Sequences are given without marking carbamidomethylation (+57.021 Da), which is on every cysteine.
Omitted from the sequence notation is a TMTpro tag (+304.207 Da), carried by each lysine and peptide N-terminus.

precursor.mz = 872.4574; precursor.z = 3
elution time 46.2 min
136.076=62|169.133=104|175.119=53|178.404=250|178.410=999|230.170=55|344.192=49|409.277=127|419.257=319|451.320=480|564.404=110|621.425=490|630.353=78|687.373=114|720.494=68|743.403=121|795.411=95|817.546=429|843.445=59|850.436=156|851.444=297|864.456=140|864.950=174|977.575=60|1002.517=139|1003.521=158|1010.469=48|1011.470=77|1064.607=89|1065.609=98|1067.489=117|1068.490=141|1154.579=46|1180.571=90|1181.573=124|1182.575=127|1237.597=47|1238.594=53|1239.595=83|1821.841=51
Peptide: NPNGYCGLGGTGVSCPVGIK (0.99)
PTMs: only the fixed ones | Molecular formula: C100[13C]14H185N27[15N]4O34S2 | Calculated mass: 2614.3493 Da | Error: +0.4 ppm | Share of listed intensity explained: 54% | Bond coverage: 15 of 19 | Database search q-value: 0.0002 | Species: Homo sapiens | Precursor neutral mass: 2614.350 Da | Order taken from the database: P2-N3, G10-V13
Annotated peaks: {"621.425": "y3", "451.320": "y1", "817.546": "y5", "419.257": "b1", "850.436": "b5", "1068.490": "b7 M+1", "409.277": "y5 2+", "1182.575": "b8 M+2", "1181.573": "b8 M+1", "1067.489": "b7", "687.373": "b4", "564.404": "y2", "1065.609": "y7 M+1", "1180.571": "b8", "1064.607": "y7", "630.353": "b3", "720.494": "y4", "136.076": "imm(Y)", "977.575": "y6", "1238.594": "b9 M+1", "1010.469": "b6", "1237.597": "b9"}

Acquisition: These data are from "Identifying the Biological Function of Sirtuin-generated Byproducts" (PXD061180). Species of origin: Homo sapiens. Sample details: strain: HCT116; material: cell lysate; extract: soluble fraction after 48-58 °C heat gradient; multiplexed treatments: water control, O-acetyl-ADP-ribose, ADP-ribose, nicotinamide, NAD, AMP (1 mM each). Digestion of the proteins employed trypsin. Recorded with HCD fragmentation (instrument: Orbitrap Fusion Lumos).